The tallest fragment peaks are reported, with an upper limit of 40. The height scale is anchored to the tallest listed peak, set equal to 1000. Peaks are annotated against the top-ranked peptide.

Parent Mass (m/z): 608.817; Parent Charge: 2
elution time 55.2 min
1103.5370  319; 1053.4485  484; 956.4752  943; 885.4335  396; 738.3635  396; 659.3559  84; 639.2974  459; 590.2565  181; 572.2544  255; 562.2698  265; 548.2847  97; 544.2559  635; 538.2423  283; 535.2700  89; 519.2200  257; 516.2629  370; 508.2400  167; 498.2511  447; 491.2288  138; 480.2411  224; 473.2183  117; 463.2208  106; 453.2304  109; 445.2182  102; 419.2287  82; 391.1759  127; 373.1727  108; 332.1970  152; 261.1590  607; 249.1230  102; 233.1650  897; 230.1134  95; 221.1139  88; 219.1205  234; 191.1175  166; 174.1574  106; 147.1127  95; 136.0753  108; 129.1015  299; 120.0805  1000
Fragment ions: 120.0805 [imm. F], 129.1015 [y1-H2O], 147.1127 [y1], 233.1650 [a2], 249.1230 [internal TF], 261.1590 [b2], 332.1970 [b3], 373.1727 [y3-H2O], 391.1759 [y3], 419.2287 [internal AFVT], 538.2423 [y4], 639.2974 [y5], 738.3635 [y6], 885.4335 [y7], 956.4752 [y8], 1103.5370 [y9]
First choice: IFAFVTFEDK (confidence 99%)
Formula: C60H85N11O16
Calculated mass: 1215.6176 Da
Matched intensity: 56%
Cleavages seen: 8 of 9
Observed mass: 1215.619 Da

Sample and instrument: Peptides were generated by digestion with trypsin.